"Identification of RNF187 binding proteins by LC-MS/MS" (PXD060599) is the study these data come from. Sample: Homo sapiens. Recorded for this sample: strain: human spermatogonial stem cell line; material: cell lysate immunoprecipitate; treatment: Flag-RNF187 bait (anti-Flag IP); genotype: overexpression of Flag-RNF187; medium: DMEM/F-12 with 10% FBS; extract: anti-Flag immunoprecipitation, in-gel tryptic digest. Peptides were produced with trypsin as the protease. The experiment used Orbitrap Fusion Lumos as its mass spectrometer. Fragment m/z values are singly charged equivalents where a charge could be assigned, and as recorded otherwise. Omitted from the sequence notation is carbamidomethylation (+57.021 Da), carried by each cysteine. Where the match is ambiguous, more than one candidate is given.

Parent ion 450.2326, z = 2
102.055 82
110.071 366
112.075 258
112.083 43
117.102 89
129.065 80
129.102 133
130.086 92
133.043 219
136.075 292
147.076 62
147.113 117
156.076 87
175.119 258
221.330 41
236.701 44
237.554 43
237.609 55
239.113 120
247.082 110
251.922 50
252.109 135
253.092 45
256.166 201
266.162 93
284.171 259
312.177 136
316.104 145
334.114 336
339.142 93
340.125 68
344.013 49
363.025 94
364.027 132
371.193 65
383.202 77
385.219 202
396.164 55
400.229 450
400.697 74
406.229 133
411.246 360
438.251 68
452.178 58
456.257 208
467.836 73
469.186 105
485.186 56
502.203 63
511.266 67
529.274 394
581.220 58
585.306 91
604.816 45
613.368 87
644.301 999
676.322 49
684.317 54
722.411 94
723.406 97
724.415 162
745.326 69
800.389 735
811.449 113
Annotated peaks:
- 175.119: y1 +R
- 400.229: y3 +PQ
- 529.274: y4 +E
- 644.301: y5 +D
- 800.389: y6 +K[Formyl]
- 400.697: y6++
- 256.166: b2 +VK[Formyl]
- 371.193: b3 +D
- 383.202: y3-NH3
- 511.266: y4-H2O
- 102.055: Imm-E
Leading candidate: VK[Formyl]DEPQR
Confidence: 90%
Also possible: none
Modified residues: formylation on K2
Chemical formula: C37H62N12O14
Monoisotopic mass: 898.4508 Da
Matched intensity: 35%
Observed mass: 898.451 Da